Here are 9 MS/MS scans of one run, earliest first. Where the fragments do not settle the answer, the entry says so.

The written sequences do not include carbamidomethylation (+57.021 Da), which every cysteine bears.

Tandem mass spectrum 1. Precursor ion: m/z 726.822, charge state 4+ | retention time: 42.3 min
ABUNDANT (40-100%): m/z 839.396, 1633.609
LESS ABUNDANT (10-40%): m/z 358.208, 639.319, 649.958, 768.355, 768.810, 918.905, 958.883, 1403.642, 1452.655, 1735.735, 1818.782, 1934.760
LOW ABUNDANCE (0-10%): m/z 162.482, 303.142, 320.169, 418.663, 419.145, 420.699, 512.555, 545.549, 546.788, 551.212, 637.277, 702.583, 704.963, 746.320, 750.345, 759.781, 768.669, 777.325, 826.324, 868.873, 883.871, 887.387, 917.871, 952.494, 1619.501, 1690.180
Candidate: YRPS(ph)SEHHNDNFSLSTIAEGSHPNK (tentative); or YRPSS(ph)EHHNDNFSLSTIAEGSHPNK (speculative); or YRPSSEHHNDNFS(ph)LSTIAEGSHPNK (speculative)
Protein match: Chondroitin sulfate proteoglycan 5-like isoform X5 (LOC113115884, A0A6P6R360)
Position in protein: 424-448
Identified fragments, taking the likeliest candidate: 303.142 -> b(2)-NH3, 320.169 -> b(2), 358.208 -> y(3), 551.212 -> b(13)^3, 639.319 -> y(6), 750.345 -> y(7)-H2O, 768.355 -> y(7), 777.325 -> b(13)-H3PO4^2, 826.324 -> b(13)^2, 839.396 -> y(8), 917.871 -> b(15)-NH3^2, 952.494 -> y(9), 1633.609 -> b(13)-H2O, 1934.760 -> b(16)-H2O

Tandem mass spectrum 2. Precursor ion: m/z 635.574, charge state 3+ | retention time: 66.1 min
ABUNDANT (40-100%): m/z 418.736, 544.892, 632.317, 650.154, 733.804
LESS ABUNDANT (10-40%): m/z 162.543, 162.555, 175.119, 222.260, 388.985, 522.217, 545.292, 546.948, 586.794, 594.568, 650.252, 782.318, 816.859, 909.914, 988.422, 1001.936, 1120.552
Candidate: SSS(ph)PTECCHFSPWSR (tentative); or S(ph)SSPTECCHFSPWSR (speculative); or SS(ph)SPTECCHFSPWSR (speculative)
Identified fragments, taking the likeliest candidate: 175.119 -> y(1), 545.292 -> y(4), 632.317 -> y(5), 733.804 -> y(11)^2

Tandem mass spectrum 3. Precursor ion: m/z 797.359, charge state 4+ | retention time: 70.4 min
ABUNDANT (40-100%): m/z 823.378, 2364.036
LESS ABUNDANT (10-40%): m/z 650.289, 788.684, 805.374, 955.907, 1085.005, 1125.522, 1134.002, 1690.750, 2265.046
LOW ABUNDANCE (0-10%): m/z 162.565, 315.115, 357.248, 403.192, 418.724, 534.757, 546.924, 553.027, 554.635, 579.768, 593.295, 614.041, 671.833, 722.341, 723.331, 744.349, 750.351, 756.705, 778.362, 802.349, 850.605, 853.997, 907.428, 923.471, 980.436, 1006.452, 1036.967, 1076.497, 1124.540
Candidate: KYSDVETPPSATGYSYAEDSDSGVRS(ph)PLK (good)
Chemical formula: C134H205N34O54P
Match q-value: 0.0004
Protein match: Alpha-adducin (LOC113080775, A0A6P6NI14)
Position in protein: 405-433
Residues whose order the peaks leave open: K1-V5, P9-A11, G13-Y14, Y16-D19, S20-D21, G23-S26, P27-K29
Identified fragments: 357.248 -> y(3), 403.192 -> b(7)-H2O^2, 418.724 -> y(7)^2, 579.768 -> b(11)-NH3^2, 593.295 -> b(5), 671.833 -> y(13)-H3PO4^2, 722.341 -> b(6), 788.684 -> y(22)^3, 802.349 -> y(14)^2, 805.374 -> b(7)-H2O, 823.378 -> b(7), 923.471 -> y(8), 955.907 -> y(17)^2, 1006.452 -> y(18)^2, 1085.005 -> y(21)-H3PO4^2, 1125.522 -> y(10), 1134.002 -> y(21)^2, 1690.750 -> y(15), 2364.036 -> y(22)

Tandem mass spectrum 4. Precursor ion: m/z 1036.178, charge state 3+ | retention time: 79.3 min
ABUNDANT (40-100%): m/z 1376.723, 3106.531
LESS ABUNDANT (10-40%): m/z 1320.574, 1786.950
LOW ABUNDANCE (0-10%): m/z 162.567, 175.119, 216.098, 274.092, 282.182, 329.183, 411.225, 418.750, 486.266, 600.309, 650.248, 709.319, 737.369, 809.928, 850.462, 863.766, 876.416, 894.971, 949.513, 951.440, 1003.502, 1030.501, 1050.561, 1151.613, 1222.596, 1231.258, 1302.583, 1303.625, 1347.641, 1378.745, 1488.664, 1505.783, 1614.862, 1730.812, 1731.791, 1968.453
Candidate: TNLASS(ph)PKDTGPAPALEPQTTVIHNPVDR (fair); or TNLAS(ph)SPKDTGPAPALEPQTTVIHNPVDR (speculative); or TNLASSPKDT(ph)GPAPALEPQTTVIHNPVDR (speculative)
Identified fragments, taking the likeliest candidate: 175.119 -> y(1), 216.098 -> b(2), 282.182 -> internal-PAL, 329.183 -> b(3), 411.225 -> internal-PALE, 486.266 -> y(4), 600.309 -> y(5), 709.319 -> b(14)^2, 737.369 -> y(6), 809.928 -> y(14)^2, 850.462 -> y(7), 949.513 -> y(8), 1003.502 -> parent-H3PO4^3, 1030.501 -> parent-NH3^3, 1050.561 -> y(9), 1151.613 -> y(10), 1222.596 -> b(13)-H3PO4, 1302.583 -> b(13)-H2O, 1320.574 -> b(13), 1376.723 -> y(12), 1488.664 -> b(15), 1505.783 -> y(13), 1730.812 -> b(17), 1786.950 -> y(16), 3106.531 -> parent

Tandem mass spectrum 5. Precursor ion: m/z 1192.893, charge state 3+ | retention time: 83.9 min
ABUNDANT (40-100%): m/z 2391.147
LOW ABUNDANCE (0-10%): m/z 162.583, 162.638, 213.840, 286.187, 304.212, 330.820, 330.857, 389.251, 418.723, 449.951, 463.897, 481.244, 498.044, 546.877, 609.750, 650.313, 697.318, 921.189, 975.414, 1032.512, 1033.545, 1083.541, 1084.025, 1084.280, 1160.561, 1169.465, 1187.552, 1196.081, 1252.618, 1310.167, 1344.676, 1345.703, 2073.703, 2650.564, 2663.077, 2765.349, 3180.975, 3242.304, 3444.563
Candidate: S(ph)QSLTNTFNIPETPAAQHQSPSQDEAKAETIR (speculative); or SQS(ph)LTNTFNIPETPAAQHQSPSQDEAKAETIR (speculative); or SQSLT(ph)NTFNIPETPAAQHQSPSQDEAKAETIR (speculative)
Identified fragments, taking the likeliest candidate: 389.251 -> y(3), 1196.081 -> y(22)^2, 1252.618 -> y(23)^2, 1344.676 -> y(12), 2391.147 -> y(22), 2765.349 -> y(25)

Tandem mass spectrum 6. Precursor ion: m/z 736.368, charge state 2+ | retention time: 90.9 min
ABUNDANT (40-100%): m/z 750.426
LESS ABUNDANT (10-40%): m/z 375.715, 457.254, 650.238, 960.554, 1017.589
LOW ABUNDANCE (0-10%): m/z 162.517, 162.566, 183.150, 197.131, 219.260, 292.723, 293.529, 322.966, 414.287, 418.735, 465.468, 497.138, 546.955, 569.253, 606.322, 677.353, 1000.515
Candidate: S(ph)SSLGPLPPVPAGGR (speculative); or SS(ph)SLGPLPPVPAGGR (speculative); or SSS(ph)LGPLPPVPAGGR (speculative)
Identified fragments, taking the likeliest candidate: 375.715 -> y(8)^2, 457.254 -> y(5), 750.426 -> y(8), 960.554 -> y(10), 1017.589 -> y(11)

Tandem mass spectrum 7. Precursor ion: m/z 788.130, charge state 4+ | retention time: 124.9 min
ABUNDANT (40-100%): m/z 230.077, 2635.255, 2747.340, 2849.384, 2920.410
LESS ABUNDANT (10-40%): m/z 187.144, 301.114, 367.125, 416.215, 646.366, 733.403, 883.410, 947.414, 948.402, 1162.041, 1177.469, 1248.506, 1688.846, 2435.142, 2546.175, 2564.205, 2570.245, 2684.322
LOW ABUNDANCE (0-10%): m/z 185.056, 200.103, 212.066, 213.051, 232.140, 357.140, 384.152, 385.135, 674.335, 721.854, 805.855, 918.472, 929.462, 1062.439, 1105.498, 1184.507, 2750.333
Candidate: DNATLAQLLQDKLDAYKADDPTM(ox)GEGPDK (good)
Chemical formula: C133H213N35O51S
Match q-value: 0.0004
Residues whose order the peaks leave open: D1-N2, T4-L5, Q7-L8, Q10-D14, A15-K17, P21-E25, G26-K29
Identified fragments: 200.103 -> internal-AQ, 212.066 -> b(2)-H2O, 213.051 -> b(2)-NH3, 230.077 -> b(2), 301.114 -> b(3), 384.152 -> b(4)-H2O, 385.135 -> b(4)-NH3, 416.215 -> y(4), 805.855 -> y(15)^2, 883.410 -> y(9)-CH4SO, 947.414 -> y(9), 1062.439 -> y(10), 1105.498 -> y(20)^2, 1162.041 -> y(21)^2, 1177.469 -> y(11), 1184.507 -> y(12)-CH4SO, 1248.506 -> y(12), 2564.205 -> y(23), 2635.255 -> y(24), 2684.322 -> y(25)-CH4SO, 2849.384 -> y(26), 2920.410 -> y(27)

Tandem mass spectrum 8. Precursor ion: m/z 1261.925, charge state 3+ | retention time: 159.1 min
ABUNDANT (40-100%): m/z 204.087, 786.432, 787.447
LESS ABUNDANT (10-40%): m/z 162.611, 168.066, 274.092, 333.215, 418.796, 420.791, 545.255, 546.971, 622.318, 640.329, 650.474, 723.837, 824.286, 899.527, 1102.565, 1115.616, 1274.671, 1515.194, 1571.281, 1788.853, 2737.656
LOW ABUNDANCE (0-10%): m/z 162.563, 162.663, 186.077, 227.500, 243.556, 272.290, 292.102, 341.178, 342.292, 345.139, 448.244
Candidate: GTADSILQSDLSMYYLNKS(ph)VEDGTDTLPQIDSVK (speculative); or GTADSILQSDLSMYYLNKSVEDGT(ph)DTLPQIDSVK (speculative)
Identified fragments, taking the likeliest candidate: 333.215 -> y(3), 345.139 -> b(4), 448.244 -> y(4), 545.255 -> b(6), 640.329 -> b(7)-H2O, 786.432 -> y(7), 899.527 -> y(8), 1102.565 -> y(20)-H3PO4^2, 1115.616 -> y(10), 1571.281 -> y(28)-H3PO4^2

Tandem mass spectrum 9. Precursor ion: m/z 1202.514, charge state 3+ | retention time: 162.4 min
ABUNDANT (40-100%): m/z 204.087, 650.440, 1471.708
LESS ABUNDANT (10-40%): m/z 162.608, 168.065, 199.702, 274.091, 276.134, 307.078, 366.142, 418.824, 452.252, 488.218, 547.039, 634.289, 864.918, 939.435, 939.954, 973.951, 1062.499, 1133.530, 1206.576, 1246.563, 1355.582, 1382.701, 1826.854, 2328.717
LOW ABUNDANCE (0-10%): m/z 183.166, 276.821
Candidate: AGFQTEDFSLYACAS(ph)PKT(ph)PIQAGGYGEFSAFK (fair); or AGFQTEDFS(ph)LYACAS(ph)PKTPIQAGGYGEFSAFK (speculative)
Identified fragments, taking the likeliest candidate: 276.134 -> b(3), 452.252 -> y(4), 488.218 -> b(5)-NH3, 634.289 -> b(6), 939.435 -> y(17)^2, 973.951 -> y(18)-H3PO4^2, 1062.499 -> y(10), 1133.530 -> y(11), 1355.582 -> y(24)^2, 1471.708 -> y(14)

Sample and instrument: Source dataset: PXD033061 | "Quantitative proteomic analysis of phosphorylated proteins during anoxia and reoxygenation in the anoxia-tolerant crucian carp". Sampled organism(s): Carassius carassius. Sample conditions: material: brain; extract: phosphopeptides (TiO2 enrichment). The digestion used trypsin. The mass spectrometer was Q Exactive.